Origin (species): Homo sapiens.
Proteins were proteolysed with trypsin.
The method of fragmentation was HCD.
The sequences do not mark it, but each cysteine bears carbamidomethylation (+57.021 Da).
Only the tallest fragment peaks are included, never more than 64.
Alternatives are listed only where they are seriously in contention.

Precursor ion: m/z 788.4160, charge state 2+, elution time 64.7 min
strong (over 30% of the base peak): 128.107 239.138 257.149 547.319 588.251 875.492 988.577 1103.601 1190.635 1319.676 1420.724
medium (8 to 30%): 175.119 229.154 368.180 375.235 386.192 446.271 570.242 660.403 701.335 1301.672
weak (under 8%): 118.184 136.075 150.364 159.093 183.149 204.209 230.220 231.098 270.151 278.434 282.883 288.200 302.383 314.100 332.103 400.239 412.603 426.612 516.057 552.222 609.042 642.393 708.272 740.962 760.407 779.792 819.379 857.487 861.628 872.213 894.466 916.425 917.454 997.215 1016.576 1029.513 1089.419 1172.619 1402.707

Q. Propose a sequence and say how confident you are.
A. {"[Acetyl]-ITESDLSQLTASIR": 0.99}

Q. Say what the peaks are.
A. 875.492 -> y8+ | 1319.676 -> y12+ | 1190.635 -> y11+ | 128.107 -> a1+ | 588.251 -> b5+ | 239.138 -> b2-H2O+ | 1420.724 -> y13+ | 988.577 -> y9+ | 1103.601 -> y10+ | 547.319 -> y5+ | 257.149 -> b2+ | 368.180 -> b3-H2O+ | 660.403 -> y6+ | 229.154 -> a2+ | 446.271 -> y4+ | 570.242 -> b5-H2O+ | 701.335 -> b6+ | 1301.672 -> y12-H2O+ | 386.192 -> b3+ | 175.119 -> y1+ | 375.235 -> y3+ | 857.487 -> y8-H2O+ | 1172.619 -> y11-H2O+ | 1029.513 -> b9+ | 916.425 -> b8+ | 1402.707 -> y13-H2O+ | 288.200 -> y2+ | 231.098 -> int. TE | 642.393 -> y6-H2O+

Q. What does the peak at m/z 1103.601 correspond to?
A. m/z 1103.601 is labelled y10+, which refers to the last 10 residues (DLSQLTASIR), charge 1+.

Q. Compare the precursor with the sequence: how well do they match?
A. theoretical_mz=788.4149; error=+1.4 ppm.

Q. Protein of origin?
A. Filamin-C (FLNC, Q14315), residues 1969 to 1982.

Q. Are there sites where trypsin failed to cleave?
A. No, none.